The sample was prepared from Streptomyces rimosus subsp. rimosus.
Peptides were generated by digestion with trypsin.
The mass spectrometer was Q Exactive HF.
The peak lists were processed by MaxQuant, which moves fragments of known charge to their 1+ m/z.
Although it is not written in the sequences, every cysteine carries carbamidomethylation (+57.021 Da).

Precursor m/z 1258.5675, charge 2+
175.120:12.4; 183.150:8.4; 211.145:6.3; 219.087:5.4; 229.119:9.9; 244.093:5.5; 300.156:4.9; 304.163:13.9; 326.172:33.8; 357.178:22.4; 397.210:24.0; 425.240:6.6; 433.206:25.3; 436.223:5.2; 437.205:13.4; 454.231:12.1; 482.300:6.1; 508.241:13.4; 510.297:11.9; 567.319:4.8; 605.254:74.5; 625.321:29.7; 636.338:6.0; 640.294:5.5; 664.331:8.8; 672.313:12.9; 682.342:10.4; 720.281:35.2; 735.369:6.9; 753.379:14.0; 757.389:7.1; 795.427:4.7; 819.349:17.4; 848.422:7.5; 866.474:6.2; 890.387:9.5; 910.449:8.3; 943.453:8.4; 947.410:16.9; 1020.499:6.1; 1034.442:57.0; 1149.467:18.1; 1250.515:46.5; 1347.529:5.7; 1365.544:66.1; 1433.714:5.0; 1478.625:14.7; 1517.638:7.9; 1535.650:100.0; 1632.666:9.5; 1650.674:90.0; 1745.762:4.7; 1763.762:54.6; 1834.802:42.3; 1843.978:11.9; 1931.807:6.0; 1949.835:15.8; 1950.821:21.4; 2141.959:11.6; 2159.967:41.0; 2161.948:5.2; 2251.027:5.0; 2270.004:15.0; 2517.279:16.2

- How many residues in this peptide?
  It has 24 residues.

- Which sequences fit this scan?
  LDQPLDALDGLDTDSGAVDGDEER
Conf.: high
Lower-ranked matches: none close

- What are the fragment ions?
  175.120 → y1
183.150 → int. PL-CO
211.145 → int. PL
229.119 → b2
244.093 → int. DQ
300.156 → int. LDA
304.163 → y2
326.172 → int. PLD
357.178 → b3
397.210 → int. PLDA
433.206 → y3
436.223 → b4-H2O
437.205 → b4-NH3
454.231 → b4
510.297 → int. PLDAL
567.319 → b5
605.254 → y5
625.321 → int. PLDALD
664.331 → b6-H2O
682.342 → b6
720.281 → y6
735.369 → b7-H2O
753.379 → b7
819.349 → y7
890.387 → y8
947.410 → y9
1020.499 → b10-H2O
1034.442 → y10
1149.467 → y11
1250.515 → y12
1347.529 → y13-H2O
1365.544 → y13
1478.625 → y14
1517.638 → y15-H2O
1535.650 → y15
1632.666 → y16-H2O
1650.674 → y16
1745.762 → y17-H2O
1763.762 → y17
1834.802 → y18
1931.807 → y19-H2O
1949.835 → y19
2141.959 → y21-H2O
2159.967 → y21
2270.004 → y22-H2O

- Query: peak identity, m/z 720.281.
  The peak at m/z 720.281 belongs to y6, i.e. the last 6 residues (DGDEER), charge 1+.

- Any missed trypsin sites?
  No site was missed.